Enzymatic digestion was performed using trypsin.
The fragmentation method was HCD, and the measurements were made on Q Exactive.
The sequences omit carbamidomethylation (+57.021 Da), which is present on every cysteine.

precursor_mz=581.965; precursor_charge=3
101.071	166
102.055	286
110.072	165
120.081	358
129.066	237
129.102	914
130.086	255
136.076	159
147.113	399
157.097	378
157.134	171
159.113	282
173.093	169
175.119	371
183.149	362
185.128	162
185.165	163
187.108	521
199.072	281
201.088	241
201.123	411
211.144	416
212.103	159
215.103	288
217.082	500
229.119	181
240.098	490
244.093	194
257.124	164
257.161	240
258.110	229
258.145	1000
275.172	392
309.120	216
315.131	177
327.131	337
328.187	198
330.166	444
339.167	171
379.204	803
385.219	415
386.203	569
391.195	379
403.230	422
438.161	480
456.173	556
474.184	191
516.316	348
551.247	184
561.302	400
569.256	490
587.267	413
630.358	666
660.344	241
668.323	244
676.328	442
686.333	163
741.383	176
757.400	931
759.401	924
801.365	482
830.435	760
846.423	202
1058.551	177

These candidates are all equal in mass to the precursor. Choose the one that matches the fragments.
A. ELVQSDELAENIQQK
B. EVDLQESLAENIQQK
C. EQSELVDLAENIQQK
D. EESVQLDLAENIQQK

C.

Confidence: high, 99%
Identified fragments:
mz,ion
101.071,imm(Q)
102.055,a1
129.102,y1-H2O
130.086,y1-NH3
147.113,y1
157.134,LA-CO internal
173.093,AE-CO internal
185.128,LA internal
187.108,VD-CO internal
199.072,SE-H2O internal
201.088,AE internal
201.123,DL-CO internal
215.103,VD internal
217.082,SE internal
229.119,DL internal
240.098,b2-H2O
244.093,EN internal
257.124,QQ internal
257.161,y2-H2O
258.110,b2
258.145,y2-NH3
275.172,y2
315.131,AEN internal
327.131,b3-H2O
328.187,LVD internal
330.166,SEL internal
385.219,y3-H2O
386.203,y3-NH3
403.230,y3
456.173,b4-H2O
474.184,b4
516.316,y4
569.256,b5-H2O
587.267,b5
630.358,y5
668.323,b6-H2O
686.333,b6
741.383,y6-H2O
759.401,y6
801.365,b7
830.435,y7
1058.551,y9